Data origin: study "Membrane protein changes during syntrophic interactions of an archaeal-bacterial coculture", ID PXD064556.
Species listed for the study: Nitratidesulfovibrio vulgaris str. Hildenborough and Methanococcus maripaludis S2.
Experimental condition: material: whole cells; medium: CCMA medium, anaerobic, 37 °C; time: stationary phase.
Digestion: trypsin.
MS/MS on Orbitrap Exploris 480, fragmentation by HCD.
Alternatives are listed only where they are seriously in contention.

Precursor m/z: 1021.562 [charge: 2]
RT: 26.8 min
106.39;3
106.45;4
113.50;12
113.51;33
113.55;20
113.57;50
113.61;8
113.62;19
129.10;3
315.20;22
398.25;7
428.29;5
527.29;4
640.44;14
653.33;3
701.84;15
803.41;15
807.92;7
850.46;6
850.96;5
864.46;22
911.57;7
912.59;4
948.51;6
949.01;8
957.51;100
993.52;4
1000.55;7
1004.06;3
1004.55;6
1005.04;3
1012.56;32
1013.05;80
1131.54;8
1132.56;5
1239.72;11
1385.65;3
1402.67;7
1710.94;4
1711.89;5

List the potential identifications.
GALREFEAAGERDVILPAK
Confidence in the match: 0.99
Also possible: none

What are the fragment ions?
957.51 [y17^2]; 1013.05 [precursor-NH3^2]; 1012.56 [precursor-H2O^2]; 315.20 [y3]; 864.46 [b16^2]; 803.41 [b7]; 701.84 [b13^2]; 640.44 [y6]; 1239.72 [y12]; 949.01 [y17-NH3^2]; 1131.54 [b11]; 1402.67 [b13]; 911.57 [y8]; 807.92 [b15^2]; 398.25 [b4]; 948.51 [b18^2]; 428.29 [y4]; 527.29 [b5]; 129.10 [y1-H2O]; 1385.65 [b13-NH3]

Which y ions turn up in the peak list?
y3, y4, y6, y8, y12 and y17.

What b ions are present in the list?
b4, b5, b7, b11, b13, b15, b16 and b18.

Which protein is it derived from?
Methyl-coenzyme M reductase subunit alpha (mcrA, Q6LWZ5, Methanococcus maripaludis), residues 535 to 553.